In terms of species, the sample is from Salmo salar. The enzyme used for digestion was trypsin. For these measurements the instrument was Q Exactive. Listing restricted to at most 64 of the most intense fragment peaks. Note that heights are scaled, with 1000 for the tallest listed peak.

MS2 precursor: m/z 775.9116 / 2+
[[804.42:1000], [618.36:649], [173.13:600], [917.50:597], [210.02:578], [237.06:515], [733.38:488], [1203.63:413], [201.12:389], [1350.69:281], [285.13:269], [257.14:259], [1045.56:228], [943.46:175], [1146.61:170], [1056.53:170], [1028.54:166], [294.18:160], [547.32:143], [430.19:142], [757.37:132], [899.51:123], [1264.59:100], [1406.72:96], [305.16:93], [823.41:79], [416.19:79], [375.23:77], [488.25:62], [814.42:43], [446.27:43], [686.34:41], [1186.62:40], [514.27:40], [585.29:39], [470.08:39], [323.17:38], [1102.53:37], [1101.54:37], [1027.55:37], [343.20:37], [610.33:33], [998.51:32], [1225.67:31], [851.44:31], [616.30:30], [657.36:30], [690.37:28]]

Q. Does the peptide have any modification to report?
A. No modification to report.

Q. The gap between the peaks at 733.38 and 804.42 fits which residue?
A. Gap of 71.04 observed, consistent with residue mass 71.04 for alanine (A).

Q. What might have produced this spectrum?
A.
- TVFGTQLADATATVR - confident

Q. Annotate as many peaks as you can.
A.
a2	173.13
b2	201.12
int. TQL	343.20
y3	375.23
y4	446.27
b5-H2O	488.25
y10-H2O 2+	514.27
y5	547.32
b6-H2O	616.30
y6	618.36
y7	733.38
y8	804.42
y9	917.50
y10-H2O	1027.55
y10-NH3	1028.54
y10	1045.56
y11	1146.61
y12	1203.63
y13	1350.69

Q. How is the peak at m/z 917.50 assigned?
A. The signal at m/z 917.50 corresponds to y9, namely the last 9 residues (LADATATVR), charge 1+.

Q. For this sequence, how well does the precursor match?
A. theoretical_mz=775.9123; error=-0.9 ppm.

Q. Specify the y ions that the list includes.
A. y3, y4, y5, y6, y7, y8, y9, y10, y11, y12 and y13.